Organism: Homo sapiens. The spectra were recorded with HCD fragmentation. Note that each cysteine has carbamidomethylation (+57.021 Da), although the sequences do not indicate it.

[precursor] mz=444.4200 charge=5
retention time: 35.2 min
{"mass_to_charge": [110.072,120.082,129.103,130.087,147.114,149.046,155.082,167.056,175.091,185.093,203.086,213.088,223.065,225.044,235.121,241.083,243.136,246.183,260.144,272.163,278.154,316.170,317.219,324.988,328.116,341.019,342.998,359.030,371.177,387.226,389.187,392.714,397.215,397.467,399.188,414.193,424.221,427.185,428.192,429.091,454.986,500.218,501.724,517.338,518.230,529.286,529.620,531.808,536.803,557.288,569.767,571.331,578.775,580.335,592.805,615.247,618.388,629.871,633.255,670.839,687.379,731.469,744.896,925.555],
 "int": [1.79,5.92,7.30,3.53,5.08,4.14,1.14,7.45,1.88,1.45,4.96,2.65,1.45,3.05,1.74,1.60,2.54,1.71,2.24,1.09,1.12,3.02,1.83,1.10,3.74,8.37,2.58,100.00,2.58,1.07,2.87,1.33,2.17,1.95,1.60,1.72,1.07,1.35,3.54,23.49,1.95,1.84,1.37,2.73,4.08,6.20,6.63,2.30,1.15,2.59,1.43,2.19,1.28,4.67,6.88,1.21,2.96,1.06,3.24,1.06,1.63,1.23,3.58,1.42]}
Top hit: KMEEDPDDVPHGHITSLAVK, probability 0.90
PTMs: none
Molecular formula: C95H152N26O33S
Calculated mass: 2217.0736 Da
Matched intensity: 28%
From protein: N-alpha-acetyltransferase 10 (NAA10, P41227)
Position in protein: 59-78
Species: Homo sapiens
Precursor neutral mass: 2217.064 Da
Annotated peaks:
| m/z | ion |
|---|---|
| 147.114 | y1 |
| 246.183 | y2 |
| 317.219 | y3 |
| 517.338 | y5 |
| 618.388 | y6 |
| 731.469 | y7 |
| 925.555 | y9 |
| 531.808 | y10^2+ |
| 580.335 | y11^2+ |
| 387.226 | y11^3+ |
| 629.871 | y12^2+ |
| 687.379 | y13^2+ |
| 744.896 | y14^2+ |
| 529.286 | y15^3+ |
| 260.144 | b2 |
| 389.187 | b3 |
| 518.230 | b4 |
| 633.255 | b5 |
| 129.103 | y1-H2O |
| 130.087 | y1-NH3 |
| 571.331 | y11-H2O^2+ |
| 371.177 | b3-H2O |
| 500.218 | b4-H2O |
| 615.247 | b5-H2O |
| 272.163 | internal SLA |
| 328.116 | internal DPD |
| 427.185 | internal PDDV |
| 110.072 | H immonium |
| 529.620 | y15^3+ M+1 |